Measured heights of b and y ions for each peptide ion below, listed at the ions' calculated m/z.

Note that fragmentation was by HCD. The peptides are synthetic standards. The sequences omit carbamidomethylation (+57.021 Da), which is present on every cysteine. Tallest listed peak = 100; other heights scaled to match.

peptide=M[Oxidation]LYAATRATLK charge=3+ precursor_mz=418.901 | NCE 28
> 147.113 54.30 y(1)
> 260.197 8.64 y(2)
> 261.127 9.86 b(2)
> 345.219 5.33 y(6)^2
> 361.245 2.26 y(3)
> 380.737 25.98 y(7)^2
> 416.256 82.28 y(8)^2
> 424.190 5.98 b(3)
> 432.282 2.61 y(4)
> 497.788 100.00 y(9)^2
> 554.330 20.20 y(10)^2
> 689.430 6.95 y(6)
> 760.468 24.12 y(7)
> 831.505 25.27 y(8)
> 994.568 2.31 y(9)

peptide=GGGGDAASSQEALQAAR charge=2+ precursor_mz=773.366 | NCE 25
> 115.050 0.95 b(2)
> 172.072 1.80 b(3)
> 175.119 13.39 y(1)
> 229.093 3.55 b(4)
> 246.156 14.86 y(2)
> 317.193 31.96 y(3)
> 344.120 23.36 b(5)
> 415.157 25.46 b(6)
> 445.252 36.47 y(4)
> 486.194 36.52 b(7)
> 558.336 18.99 y(5)
> 566.291 1.45 y(11)^2
> 573.226 13.72 b(8)
> 601.810 3.20 y(12)^2
> 629.373 25.68 y(6)
> 659.323 2.40 y(13)^2
> 660.258 3.75 b(9)
> 687.834 2.75 y(14)^2
> 716.345 4.28 y(15)^2
> 758.416 29.71 y(7)
> 788.317 4.53 b(10)
> 886.474 25.39 y(8)
> 917.360 5.05 b(11)
> 973.506 50.54 y(9)
> 988.397 5.13 b(12)
> 1060.538 100.00 y(10)
> 1101.481 6.45 b(13)
> 1131.575 50.44 y(11)
> 1202.612 18.14 y(12)
> 1229.539 3.92 b(14)
> 1300.576 3.28 b(15)
> 1317.639 2.26 y(13)
> 1371.614 2.24 b(16)

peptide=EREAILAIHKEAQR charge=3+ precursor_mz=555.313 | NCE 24
> 175.119 19.26 y(1)
> 316.180 8.58 y(5)^2
> 374.215 13.78 y(3)
> 384.709 100.00 y(6)^2
> 392.222 16.84 b(7)^2
> 441.251 19.89 y(7)^2
> 476.770 15.02 y(8)^2
> 503.257 47.10 y(4)
> 517.293 63.06 b(9)^2
> 533.312 8.75 y(9)^2
> 581.341 74.21 b(10)^2
> 599.315 8.50 b(5)
> 631.352 84.91 y(5)
> 645.862 23.37 b(11)^2
> 689.894 10.99 y(12)^2
> 712.399 8.56 b(6)
> 745.410 13.33 b(13)^2
> 768.411 30.49 y(6)
> 783.436 33.67 b(7)
> 896.520 50.56 b(8)

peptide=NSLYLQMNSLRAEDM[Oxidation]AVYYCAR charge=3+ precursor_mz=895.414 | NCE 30
> 175.119 7.64 y(1)
> 202.082 19.17 b(2)
> 315.166 81.30 b(3)
> 478.230 16.17 b(4)
> 732.313 19.17 y(5)
> 917.914 37.55 y(15)^2
> 983.434 63.87 y(16)^2
> 1047.464 93.90 y(17)^2
> 1049.454 12.08 y(8)
> 1104.006 84.57 y(18)^2
> 1185.537 100.00 y(19)^2

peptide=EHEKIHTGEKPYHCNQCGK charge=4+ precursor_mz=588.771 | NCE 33
> 267.109 44.43 b(2)
> 452.182 27.66 y(7)^2
> 572.584 34.01 y(14)^3
> 582.240 22.72 y(9)^2
> 646.287 29.08 y(10)^2
> 652.977 32.74 y(16)^3
> 695.991 100.00 y(17)^3
> 739.319 48.80 y(12)^2
> 766.297 57.62 y(6)
> 789.843 50.49 y(13)^2

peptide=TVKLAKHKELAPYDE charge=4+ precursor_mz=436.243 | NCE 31
> 148.060 80.76 y(1)
> 201.123 17.93 b(2)
> 263.087 21.19 y(2)
> 329.218 3.59 b(3)
> 407.256 36.60 b(11)^3
> 439.606 100.00 b(12)^3
> 442.302 8.04 b(4)
> 453.798 2.74 b(8)^2
> 493.961 9.34 b(13)^3
> 513.340 4.31 b(5)
> 574.861 5.10 b(10)^2
> 610.380 69.48 b(11)^2
> 658.906 6.84 b(12)^2
> 740.438 5.28 b(13)^2

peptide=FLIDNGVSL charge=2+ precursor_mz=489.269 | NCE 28
> 132.102 35.72 y(1)
> 219.134 9.14 y(2)
> 261.160 16.48 b(2)
> 717.378 100.00 y(7)
> 830.462 29.27 y(8)
> 846.436 21.95 b(8)

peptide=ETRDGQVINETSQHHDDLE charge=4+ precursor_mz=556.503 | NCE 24
> 148.060 57.03 y(1)
> 261.145 4.83 y(2)
> 344.156 6.78 b(6)^2
> 376.171 1.63 y(3)
> 393.691 11.15 b(7)^2
> 442.185 2.24 y(11)^3
> 450.233 4.93 b(8)^2
> 479.880 12.36 y(12)^3
> 507.254 8.22 b(9)^2
> 605.752 16.30 y(10)^2
> 654.956 11.81 b(17)^3
> 662.774 100.00 y(11)^2
> 664.972 9.33 y(17)^3
> 687.306 22.18 b(6)
> 692.651 11.29 b(18)^3
> 719.316 63.57 y(12)^2
> 768.850 19.47 y(13)^2
> 786.374 20.09 b(7)

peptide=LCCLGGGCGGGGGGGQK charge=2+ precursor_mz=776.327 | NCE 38
> 147.113 13.40 y(1)
> 274.122 78.12 b(2)
> 332.193 11.78 y(3)
> 389.214 9.45 y(4)
> 446.236 30.71 y(5)
> 503.257 22.00 y(6)
> 560.279 22.60 y(7)
> 617.300 19.35 y(8)
> 674.322 36.21 y(9)
> 834.352 20.09 y(10)
> 891.374 25.95 y(11)
> 948.395 26.59 y(12)
> 1005.417 100.00 y(13)
> 1118.501 23.94 y(14)
> 1278.531 12.45 y(15)

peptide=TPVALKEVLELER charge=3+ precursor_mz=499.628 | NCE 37
> 175.119 67.63 y(1)
> 199.108 40.31 b(2)
> 298.176 13.27 b(3)
> 417.246 40.75 y(3)
> 508.293 51.42 y(8)^2
> 546.288 91.21 y(4)
> 600.353 24.05 y(10)^2
> 649.888 23.22 y(11)^2
> 659.372 100.00 y(5)
> 758.441 72.02 y(6)
> 887.483 90.87 y(7)
> 1015.578 26.42 y(8)

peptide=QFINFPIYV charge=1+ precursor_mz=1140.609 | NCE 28
> 276.134 33.96 b(2)
> 281.150 36.25 y(2)
> 389.218 23.12 b(3)
> 491.286 100.00 y(4)
> 503.261 29.47 b(4)
> 638.355 39.11 y(5)
> 650.330 38.21 b(5)
> 747.382 6.91 b(6)
> 752.398 6.29 y(6)
> 860.466 10.24 b(7)